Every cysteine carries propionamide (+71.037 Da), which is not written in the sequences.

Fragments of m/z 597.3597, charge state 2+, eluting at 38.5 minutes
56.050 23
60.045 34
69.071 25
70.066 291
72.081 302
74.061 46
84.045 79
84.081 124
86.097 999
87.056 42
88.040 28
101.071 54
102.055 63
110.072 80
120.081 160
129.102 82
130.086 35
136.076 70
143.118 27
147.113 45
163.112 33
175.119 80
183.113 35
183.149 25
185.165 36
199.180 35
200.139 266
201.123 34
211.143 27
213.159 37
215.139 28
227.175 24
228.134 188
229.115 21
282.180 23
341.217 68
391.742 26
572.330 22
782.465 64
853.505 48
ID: NLIAPIFLHR, secure
Modified residues: none | Formula: C57H92N16O12 | Calculated mass: 1192.7081 Da | Intensity explained: 66% | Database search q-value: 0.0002 | Measured neutral mass: 1192.705 Da
What each peak is: P immonium at 70.066, L/I immonium at 86.097, a1 at 87.056, H immonium at 110.072, F immonium at 120.081, y1 at 175.119, PI-CO internal at 183.149, LI-CO internal at 199.180, a2 at 200.139, PI internal at 211.143, LI internal at 227.175, b2 at 228.134, IAP internal at 282.180, b3 at 341.217, y6^2 at 391.742, y4 at 572.330, y6 at 782.465, y7 at 853.505

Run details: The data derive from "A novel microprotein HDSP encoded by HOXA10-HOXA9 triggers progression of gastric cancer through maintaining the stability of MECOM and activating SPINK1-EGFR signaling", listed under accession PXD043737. The sample is from Homo sapiens. The sample was digested using trypsin. Fragmentation was carried out by HCD, with Q Exactive HF as the instrument.